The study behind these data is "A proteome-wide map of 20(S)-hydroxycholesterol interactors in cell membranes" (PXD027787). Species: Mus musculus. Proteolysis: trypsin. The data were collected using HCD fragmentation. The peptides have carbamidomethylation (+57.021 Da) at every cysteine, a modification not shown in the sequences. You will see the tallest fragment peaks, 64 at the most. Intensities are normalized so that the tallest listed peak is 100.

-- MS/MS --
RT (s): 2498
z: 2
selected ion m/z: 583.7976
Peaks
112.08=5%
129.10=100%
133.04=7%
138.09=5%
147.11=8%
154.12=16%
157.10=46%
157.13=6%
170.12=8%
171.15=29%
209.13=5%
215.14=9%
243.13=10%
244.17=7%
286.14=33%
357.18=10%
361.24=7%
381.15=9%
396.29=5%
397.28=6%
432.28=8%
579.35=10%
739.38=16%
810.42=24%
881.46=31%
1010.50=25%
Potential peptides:
1) [Carbamyl]-IEAACFATIK 90%
Modifications: carbamylation on the N-terminus; Theoretical neutral mass: 1165.5801 Da; Mass error: +0.4 ppm; Matched intensity: 75%; Cleavages seen: 8 of 9; Protein match: Isocitrate dehydrogenase [NAD] subunit alpha, mitochondrial (Idh3a, Q9D6R2); Location: 327-336; Species: Mus musculus; Measured neutral mass: 1165.581 Da; Residues whose order the peaks leave open: T8-I9
Explained peaks:
* 147.11 = y1
* 361.24 = y3
* 432.28 = y4
* 579.35 = y5
* 739.38 = y6
* 810.42 = y7
* 881.46 = y8
* 1010.50 = y9
* 157.10 = b1
* 286.14 = b2
* 357.18 = b3
* 129.10 = a1
* 215.14 = TI internal
* 133.04 = imm(C(cam))